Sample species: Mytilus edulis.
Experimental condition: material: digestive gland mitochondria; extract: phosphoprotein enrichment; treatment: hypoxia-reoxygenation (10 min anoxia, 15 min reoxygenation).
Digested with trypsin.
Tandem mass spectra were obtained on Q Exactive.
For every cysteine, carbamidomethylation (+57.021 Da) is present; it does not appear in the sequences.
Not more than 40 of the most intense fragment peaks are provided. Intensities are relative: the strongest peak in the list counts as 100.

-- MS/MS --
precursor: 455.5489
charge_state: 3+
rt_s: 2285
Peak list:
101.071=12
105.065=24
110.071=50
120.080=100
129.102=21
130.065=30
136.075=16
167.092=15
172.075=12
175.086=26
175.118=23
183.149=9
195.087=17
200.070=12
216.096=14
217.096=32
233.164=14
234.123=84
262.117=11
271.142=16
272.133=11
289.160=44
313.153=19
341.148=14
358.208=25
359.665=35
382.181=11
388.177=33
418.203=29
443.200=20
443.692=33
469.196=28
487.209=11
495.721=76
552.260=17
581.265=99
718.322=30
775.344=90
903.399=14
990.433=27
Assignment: NFISQGHYENR
Certainty: 99%
Modifications: none | Calculated monoisotopic mass: 1363.6269 Da | Mass error: -1.5 ppm | Explained intensity: 76% | Backbone bonds with an ion: 9 of 10 | Precursor neutral mass: 1363.625 Da
Fragment annotation:
- 101.071: immonium Q
- 110.071: immonium H
- 120.080: immonium F
- 136.075: immonium Y
- 167.092: internal-GH-CO
- 175.118: y1
- 195.087: internal-GH
- 216.096: internal-SQ
- 234.123: a2
- 262.117: b2
- 272.133: y2-NH3
- 289.160: y2
- 359.665: y5(2+)
- 388.177: y6(2+)
- 418.203: y3
- 443.200: y7-H2O(2+)
- 443.692: y7-NH3(2+)
- 487.209: y8-NH3(2+)
- 495.721: y8(2+)
- 552.260: y9(2+)
- 581.265: y4
- 718.322: y5
- 775.344: y6
- 903.399: y7
- 990.433: y8